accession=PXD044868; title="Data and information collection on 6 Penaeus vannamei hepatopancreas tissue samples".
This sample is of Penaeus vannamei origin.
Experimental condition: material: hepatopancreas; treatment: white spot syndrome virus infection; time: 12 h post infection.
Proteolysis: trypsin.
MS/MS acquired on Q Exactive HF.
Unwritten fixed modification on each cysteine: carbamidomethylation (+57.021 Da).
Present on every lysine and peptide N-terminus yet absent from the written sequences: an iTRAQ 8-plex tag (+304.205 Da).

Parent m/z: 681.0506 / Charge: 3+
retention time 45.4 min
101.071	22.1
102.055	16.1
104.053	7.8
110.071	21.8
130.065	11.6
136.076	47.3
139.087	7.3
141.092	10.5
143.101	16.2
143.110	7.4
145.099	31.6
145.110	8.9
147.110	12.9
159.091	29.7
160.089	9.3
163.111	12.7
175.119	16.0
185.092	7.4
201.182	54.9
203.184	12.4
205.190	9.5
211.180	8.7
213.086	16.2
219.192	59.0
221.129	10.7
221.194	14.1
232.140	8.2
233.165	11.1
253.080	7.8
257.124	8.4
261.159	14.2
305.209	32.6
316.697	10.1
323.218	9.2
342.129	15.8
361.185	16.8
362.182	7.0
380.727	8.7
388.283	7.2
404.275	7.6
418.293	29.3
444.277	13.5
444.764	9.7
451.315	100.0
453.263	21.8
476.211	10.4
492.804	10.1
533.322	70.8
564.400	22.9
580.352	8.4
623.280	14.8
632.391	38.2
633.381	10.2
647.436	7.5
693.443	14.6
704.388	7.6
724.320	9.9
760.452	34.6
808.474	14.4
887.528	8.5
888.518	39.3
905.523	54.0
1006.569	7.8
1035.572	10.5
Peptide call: LDVQQFTPDELK (almost certain)
Modifications: only the fixed ones; Chemical formula: C78[13C]14H149N21[15N]2O28; Theoretical neutral mass: 2040.1353 Da; Matched intensity: 42%; Source protein: Heat shock protein Hsp21.7 (C7M84_021114, A0A423SAE4); Residues: 3-14; Precursor neutral mass: 2040.130 Da; Order not fixed by the main ion series: Q5-F6
Marked peaks:
101.071	22.1 <immonium Q>
102.055	16.1 <immonium E>
104.053	7.8 <none>
110.071	21.8 <none>
130.065	11.6 <none>
136.076	47.3 <none>
139.087	7.3 <none>
141.092	10.5 <none>
143.101	16.2 <none>
143.110	7.4 <none>
145.099	31.6 <none>
145.110	8.9 <none>
147.110	12.9 <none>
159.091	29.7 <none>
160.089	9.3 <none>
163.111	12.7 <none>
175.119	16.0 <none>
185.092	7.4 <none>
201.182	54.9 <none>
203.184	12.4 <none>
205.190	9.5 <none>
211.180	8.7 <none>
213.086	16.2 <none>
219.192	59.0 <none>
221.129	10.7 <none>
221.194	14.1 <none>
232.140	8.2 <none>
233.165	11.1 <none>
253.080	7.8 <none>
257.124	8.4 <none>
261.159	14.2 <none>
305.209	32.6 <intact tag>
316.697	10.1 <none>
323.218	9.2 <none>
342.129	15.8 <internal-PDE>
361.185	16.8 <none>
362.182	7.0 <none>
380.727	8.7 <none>
388.283	7.2 <none>
404.275	7.6 <none>
418.293	29.3 <b1>
444.277	13.5 <none>
444.764	9.7 <none>
451.315	100.0 <y1>
453.263	21.8 <y5++>
476.211	10.4 <none>
492.804	10.1 <none>
533.322	70.8 <b2>
564.400	22.9 <y2>
580.352	8.4 <none>
623.280	14.8 <none>
632.391	38.2 <b3>
633.381	10.2 <none>
647.436	7.5 <none>
693.443	14.6 <y3>
704.388	7.6 <none>
724.320	9.9 <none>
760.452	34.6 <b4>
808.474	14.4 <y4>
887.528	8.5 <none>
888.518	39.3 <none>
905.523	54.0 <y5>
1006.569	7.8 <y6>
1035.572	10.5 <b6>